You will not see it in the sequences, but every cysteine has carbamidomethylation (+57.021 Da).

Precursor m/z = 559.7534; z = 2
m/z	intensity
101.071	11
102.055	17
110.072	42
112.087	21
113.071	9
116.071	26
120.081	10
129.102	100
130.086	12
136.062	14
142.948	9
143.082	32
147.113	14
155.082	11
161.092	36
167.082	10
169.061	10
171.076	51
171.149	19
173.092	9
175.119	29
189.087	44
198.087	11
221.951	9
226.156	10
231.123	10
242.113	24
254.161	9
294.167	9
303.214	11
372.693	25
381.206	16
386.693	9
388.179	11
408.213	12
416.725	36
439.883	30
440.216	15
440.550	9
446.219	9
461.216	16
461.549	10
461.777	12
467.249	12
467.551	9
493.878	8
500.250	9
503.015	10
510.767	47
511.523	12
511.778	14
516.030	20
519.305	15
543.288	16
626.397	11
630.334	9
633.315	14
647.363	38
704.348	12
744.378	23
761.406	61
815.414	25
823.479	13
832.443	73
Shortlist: {"STANQS[Phospho]FRK": "very high"}
Elemental formula: C43H72N15O18P; Calculated mass: 1117.4917 Da; Precursor error: +0.5 ppm; Matched intensity: 49%; Protein match: Rho-associated protein kinase 1 (ROCK1, Q13464); Position in protein: 1336-1344; Residues whose order the peaks leave open: S1-T2, A3-F7
Peak annotations: 147.113 y1; 303.214 y2; 189.087 b2; 129.102 y1-H2O; 130.086 y1-NH3; 519.305 y4-H3PO4; 647.363 y5-H3PO4; 761.406 y6-H3PO4; 381.206 y6-H3PO4^2; 832.443 y7-H3PO4; 416.725 y7-H3PO4^2; 467.249 y8-H3PO4^2; 171.076 b2-H2O; 242.113 b3-H2O; 161.092 a2; 510.767 p-H3PO4^2; 101.071 imm. Q; 112.087 imm. R-NH3; 120.081 imm. F

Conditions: Species of origin: Homo sapiens. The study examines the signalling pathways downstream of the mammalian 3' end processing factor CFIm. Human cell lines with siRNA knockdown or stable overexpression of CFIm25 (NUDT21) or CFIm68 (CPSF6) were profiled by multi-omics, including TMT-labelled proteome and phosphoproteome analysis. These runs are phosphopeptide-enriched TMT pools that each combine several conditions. Recorded for this sample: material: cultured cells (cell line). Measured on Q Exactive HF.